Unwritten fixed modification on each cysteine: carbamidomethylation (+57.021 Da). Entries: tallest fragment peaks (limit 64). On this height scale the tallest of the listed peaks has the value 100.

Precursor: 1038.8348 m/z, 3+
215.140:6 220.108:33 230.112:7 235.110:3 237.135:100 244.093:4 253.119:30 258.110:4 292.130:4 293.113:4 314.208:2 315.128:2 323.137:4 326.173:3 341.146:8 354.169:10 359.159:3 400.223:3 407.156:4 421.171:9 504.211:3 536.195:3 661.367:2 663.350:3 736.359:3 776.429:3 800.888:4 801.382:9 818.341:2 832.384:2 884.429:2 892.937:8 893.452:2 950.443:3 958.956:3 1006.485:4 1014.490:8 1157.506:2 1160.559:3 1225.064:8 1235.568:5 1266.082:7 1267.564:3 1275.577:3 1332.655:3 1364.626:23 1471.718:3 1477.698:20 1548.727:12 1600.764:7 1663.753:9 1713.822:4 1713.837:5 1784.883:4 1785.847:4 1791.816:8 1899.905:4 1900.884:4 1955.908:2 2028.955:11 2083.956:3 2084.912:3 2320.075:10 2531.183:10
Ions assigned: y2 (253.119) | y3 (354.169) | b2 (237.135) | b6 (661.367) | b13 (1471.718) | b13^2+ (736.359) | b14 (1600.764) | b14^2+ (800.888) | b15 (1713.837) | b16 (1784.883) | b16^2+ (892.937) | b17 (1899.905) | b18^2+ (1014.490) | b20 (2320.075) | b20^2+ (1160.559) | y2-H2O (235.110) | y18-H2O (2084.912) | b16-NH3^2+ (884.429) | b22-H2O (2531.183) | b22-H2O^2+ (1266.082) | internal-TL (215.140) | internal-TQ (230.112) | internal-DQ (244.093) | internal-QE (258.110) | internal-QY (292.130) | internal-YE (293.113) | internal-TLV (314.208) | internal-ADQ (315.128) | internal-PID (326.173) | internal-TQE-H2O (341.146) | internal-TQE (359.159) | internal-DQY (407.156) | internal-QYE (421.171) | internal-DQYE (536.195) | internal-PIDVTH (663.350)
ID: VHPIDVTHLDDTQELADQYEQTLVTSF (prob. 0.90)
Mods: none | Chemical formula: C137H208N34O49 | Matched intensity: 60% | From protein: 6-phosphogluconolactonase (BJF96_g4411, A0A2J8CYH1) | Neutral mass: 3113.483 Da | Stretches of unproven order: V1-H2, P3-V6, T7-Q13, Y19-E20, Q21-V24, S26-F27

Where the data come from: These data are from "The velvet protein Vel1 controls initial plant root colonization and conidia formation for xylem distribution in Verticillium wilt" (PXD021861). Source species: Verticillium dahliae JR2. Experimental condition: strain: JR2; material: mycelium; medium: potato dextrose medium; time: 72 h growth; extract: GFP-Trap affinity pull-down. The proteins had been digested by trypsin. Instrument used: Q Exactive HF. The peak lists were processed by MaxQuant, which moves fragments of known charge to their 1+ m/z.